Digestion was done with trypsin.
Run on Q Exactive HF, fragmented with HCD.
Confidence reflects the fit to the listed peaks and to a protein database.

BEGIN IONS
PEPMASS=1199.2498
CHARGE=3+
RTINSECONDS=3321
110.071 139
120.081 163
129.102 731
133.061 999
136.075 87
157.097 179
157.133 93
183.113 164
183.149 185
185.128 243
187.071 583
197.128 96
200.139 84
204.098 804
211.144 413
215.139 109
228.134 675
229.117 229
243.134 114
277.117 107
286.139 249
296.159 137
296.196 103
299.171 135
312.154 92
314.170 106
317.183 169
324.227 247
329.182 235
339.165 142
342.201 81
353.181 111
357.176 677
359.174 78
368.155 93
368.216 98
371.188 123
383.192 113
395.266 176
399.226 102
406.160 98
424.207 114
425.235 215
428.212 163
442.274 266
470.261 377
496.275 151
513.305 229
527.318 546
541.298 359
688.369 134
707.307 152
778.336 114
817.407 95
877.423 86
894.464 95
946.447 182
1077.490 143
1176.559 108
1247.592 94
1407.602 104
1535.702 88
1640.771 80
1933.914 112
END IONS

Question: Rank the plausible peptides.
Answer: AGVELAFEEMVAVGMKPESAYYESLHETPLIAN
Chance of being right: 99%

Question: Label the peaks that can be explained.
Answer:
  110.07 immonium H
  120.08 immonium F
  129.10 int. GV-CO
  133.06 y1
  136.08 immonium Y
  157.10 int. GV
  157.13 int. LA-CO
  183.15 int. PL-CO
  185.13 int. LA
  187.07 y2-NH3
  200.14 a3
  204.10 y2
  211.14 int. PL
  215.14 int. EL-CO
  228.13 b3
  229.12 int. VE
  243.13 int. EL
  277.12 int. FE
  286.14 int. GVE
  296.16 int. ELA-H2O
  299.17 y3-H2O
  314.17 int. ELA
  317.18 y3
  324.23 int. PLI
  329.18 a4
  339.17 b4-H2O
  342.20 int. VEL
  357.18 b4
  359.17 int. AVGM
  368.16 int. HET
  395.27 int. PLIA
  399.23 int. GVEL
  406.16 int. FEE
  470.26 b5
  513.31 a6
  527.32 y5
  541.30 b6
  688.37 b7
  817.41 b8
  894.46 y8
  946.45 b9
  1077.49 b10
  1176.56 b11
  1247.59 b12
  1933.91 y17